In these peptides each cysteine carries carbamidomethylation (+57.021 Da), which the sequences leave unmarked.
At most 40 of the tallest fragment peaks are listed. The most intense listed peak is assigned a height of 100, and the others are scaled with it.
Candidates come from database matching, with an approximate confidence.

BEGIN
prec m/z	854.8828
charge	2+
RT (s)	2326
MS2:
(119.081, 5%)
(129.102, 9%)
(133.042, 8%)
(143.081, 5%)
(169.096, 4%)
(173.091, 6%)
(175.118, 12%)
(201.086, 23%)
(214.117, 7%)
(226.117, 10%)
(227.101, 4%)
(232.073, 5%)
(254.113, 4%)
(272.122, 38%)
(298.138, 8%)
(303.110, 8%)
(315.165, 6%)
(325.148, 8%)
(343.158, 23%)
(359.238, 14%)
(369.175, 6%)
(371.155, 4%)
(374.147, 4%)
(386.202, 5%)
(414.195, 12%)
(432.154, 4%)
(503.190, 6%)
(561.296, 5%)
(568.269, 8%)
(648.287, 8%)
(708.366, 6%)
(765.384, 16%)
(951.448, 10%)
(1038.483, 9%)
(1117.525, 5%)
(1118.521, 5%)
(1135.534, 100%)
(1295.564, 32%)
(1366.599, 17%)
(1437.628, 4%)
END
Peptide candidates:
* AEAAACPSGEGFSDLAR (prob. 0.99)
PTMs: only the fixed ones
Monoisotopic mass: 1707.7522 Da
Error: -0.7 ppm
Intensity explained: 88%
Backbone bonds with an ion: 12 of 16
Observed mass: 1707.751 Da
Matched peaks: {"1135.534": "y11", "272.122": "b3", "1295.564": "y12", "343.158": "b4", "201.086": "b2", "1366.599": "y13", "765.384": "y7", "359.238": "y3", "175.118": "y1", "414.195": "b5", "951.448": "y9", "1038.483": "y10", "568.269": "y11^2", "133.042": "Imm-C(cam)", "648.287": "y12^2", "325.148": "b4-H2O", "303.110": "internal AAC", "214.117": "internal AAA", "315.165": "a4", "173.091": "a2", "708.366": "y6", "143.081": "internal AA", "232.073": "internal AC", "1118.521": "y11-H2O M+1", "1117.525": "y11-H2O", "386.202": "a5", "561.296": "y5", "1437.628": "y14", "374.147": "internal AAAC", "371.155": "internal PSGE", "254.113": "b3-H2O"}

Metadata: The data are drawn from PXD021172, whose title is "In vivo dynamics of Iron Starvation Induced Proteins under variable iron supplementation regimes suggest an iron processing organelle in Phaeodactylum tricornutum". Taxonomy: Phaeodactylum tricornutum. Digest: trypsin. Note that the instrument was Q Exactive Plus.